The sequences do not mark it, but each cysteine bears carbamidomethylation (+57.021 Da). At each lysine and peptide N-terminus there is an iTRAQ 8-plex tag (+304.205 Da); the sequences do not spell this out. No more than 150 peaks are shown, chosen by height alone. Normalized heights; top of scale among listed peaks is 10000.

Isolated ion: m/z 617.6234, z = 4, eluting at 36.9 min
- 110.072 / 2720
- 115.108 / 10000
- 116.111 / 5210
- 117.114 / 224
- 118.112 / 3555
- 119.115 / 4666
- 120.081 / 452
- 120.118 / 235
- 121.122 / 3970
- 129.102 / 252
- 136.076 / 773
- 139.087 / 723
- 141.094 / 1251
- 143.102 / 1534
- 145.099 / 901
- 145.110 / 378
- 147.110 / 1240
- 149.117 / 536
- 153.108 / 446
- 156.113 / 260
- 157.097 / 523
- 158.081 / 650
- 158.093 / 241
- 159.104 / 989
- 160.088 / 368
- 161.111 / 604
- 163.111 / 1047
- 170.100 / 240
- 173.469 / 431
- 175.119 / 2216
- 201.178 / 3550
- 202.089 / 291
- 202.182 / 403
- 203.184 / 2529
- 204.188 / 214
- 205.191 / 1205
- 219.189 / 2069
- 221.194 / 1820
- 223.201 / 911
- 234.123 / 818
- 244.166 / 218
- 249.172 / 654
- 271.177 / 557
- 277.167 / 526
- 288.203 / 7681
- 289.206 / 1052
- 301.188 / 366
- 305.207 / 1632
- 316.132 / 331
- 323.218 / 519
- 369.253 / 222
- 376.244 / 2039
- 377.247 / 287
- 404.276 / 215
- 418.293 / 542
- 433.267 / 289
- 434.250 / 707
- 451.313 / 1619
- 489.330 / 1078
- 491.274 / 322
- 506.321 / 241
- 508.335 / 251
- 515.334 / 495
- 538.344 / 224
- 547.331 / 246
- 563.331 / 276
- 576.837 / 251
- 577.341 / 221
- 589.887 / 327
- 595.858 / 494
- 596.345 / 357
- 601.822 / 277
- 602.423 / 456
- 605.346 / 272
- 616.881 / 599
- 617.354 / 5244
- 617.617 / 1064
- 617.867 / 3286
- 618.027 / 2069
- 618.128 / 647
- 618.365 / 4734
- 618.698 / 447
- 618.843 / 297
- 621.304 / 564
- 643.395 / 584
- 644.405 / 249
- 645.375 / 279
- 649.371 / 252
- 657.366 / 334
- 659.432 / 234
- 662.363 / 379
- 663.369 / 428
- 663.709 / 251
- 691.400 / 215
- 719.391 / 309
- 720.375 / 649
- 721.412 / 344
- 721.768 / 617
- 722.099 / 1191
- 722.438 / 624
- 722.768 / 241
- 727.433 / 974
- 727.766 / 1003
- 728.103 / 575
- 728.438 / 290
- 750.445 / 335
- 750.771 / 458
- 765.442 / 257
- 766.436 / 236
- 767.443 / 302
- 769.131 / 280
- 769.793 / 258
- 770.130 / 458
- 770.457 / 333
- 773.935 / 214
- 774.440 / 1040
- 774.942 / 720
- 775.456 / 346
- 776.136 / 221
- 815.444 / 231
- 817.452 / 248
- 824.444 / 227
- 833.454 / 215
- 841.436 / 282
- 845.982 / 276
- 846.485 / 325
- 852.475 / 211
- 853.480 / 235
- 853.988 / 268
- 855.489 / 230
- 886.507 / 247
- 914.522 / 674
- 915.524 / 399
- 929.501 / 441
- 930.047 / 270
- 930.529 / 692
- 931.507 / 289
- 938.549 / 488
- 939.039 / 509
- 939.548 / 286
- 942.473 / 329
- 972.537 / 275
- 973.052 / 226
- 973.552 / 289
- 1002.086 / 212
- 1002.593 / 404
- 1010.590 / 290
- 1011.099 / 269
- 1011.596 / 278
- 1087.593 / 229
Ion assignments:
y1: 175.12
y2: 288.20
y5: 621.30
y6: 720.38
y7++: 576.84
y8++: 645.38
b1: 376.24
b2: 489.33
b3: 602.42
b4: 659.43
b6++: 589.89
b12+++: 727.43
y1-NH3: 158.09
y2-NH3: 271.18
int(KVSM): 750.45
imm. H: 110.07
tag reporter: 115.11
tag reporter: 116.11
tag reporter: 117.11
tag reporter: 118.11
tag reporter: 119.12
tag reporter: 120.12
tag reporter: 121.12
y2 M+1: 289.21
b1 M+1: 377.25
y7++ M+1: 577.34
b12+++ M+1: 727.77
b12+++ M+2: 728.10
b12+++ M+3: 728.44
Top hit: ALLGSKHKVSMDLR - 99%
Modifications: only the fixed ones
Chemical formula: C88[13C]21H191N30[15N]3O28S
Theoretical neutral mass: 2466.4873 Da
Precursor mass error: -9.2 ppm
Explained intensity: 40%
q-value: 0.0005
Measured neutral mass: 2466.464 Da
Stretches of unproven order: S5-K6, S10-D12

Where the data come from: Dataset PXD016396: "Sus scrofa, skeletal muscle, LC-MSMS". The sample analysed here came from Sus scrofa domesticus. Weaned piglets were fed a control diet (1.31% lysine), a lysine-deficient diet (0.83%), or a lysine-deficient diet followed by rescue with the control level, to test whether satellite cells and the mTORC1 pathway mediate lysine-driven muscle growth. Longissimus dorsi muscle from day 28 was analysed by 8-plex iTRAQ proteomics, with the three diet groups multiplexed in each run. Sample details: run type: fraction series; strain: Duroc x Landrace x Large White crossbred; material: longissimus dorsi skeletal muscle; multiplexed diets: control (1.31% lysine), lysine deficiency (0.83% lysine), lysine rescue, pooled reference; fraction: 10. Peptides were generated by digestion with trypsin. Precursors were fragmented using HCD; instrument: Orbitrap Fusion.